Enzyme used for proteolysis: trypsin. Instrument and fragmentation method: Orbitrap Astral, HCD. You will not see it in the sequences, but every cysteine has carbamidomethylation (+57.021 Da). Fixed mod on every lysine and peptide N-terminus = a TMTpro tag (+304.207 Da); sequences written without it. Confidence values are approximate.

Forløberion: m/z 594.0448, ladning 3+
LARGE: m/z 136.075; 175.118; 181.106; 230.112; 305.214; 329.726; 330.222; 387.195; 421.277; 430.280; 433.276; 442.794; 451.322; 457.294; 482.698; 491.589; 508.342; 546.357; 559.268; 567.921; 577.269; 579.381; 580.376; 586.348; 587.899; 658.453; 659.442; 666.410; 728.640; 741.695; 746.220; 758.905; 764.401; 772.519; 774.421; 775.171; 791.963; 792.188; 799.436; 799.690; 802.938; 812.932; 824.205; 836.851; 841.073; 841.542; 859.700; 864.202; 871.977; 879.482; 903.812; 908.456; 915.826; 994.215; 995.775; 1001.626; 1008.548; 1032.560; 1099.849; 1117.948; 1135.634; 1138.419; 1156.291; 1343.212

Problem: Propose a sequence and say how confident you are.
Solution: QLLLSAALSAGK
Estimated probability: 0.99

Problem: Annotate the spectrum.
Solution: 508.342 (y2), 841.542 (b5-H2O), 433.276 (b1), 659.442 (b3), 666.410 (y4), 546.357 (b2), 230.112 (SAA internal), 772.519 (b4), 451.322 (y1), 1001.626 (b7), 579.381 (y3), 305.214 (whole tag)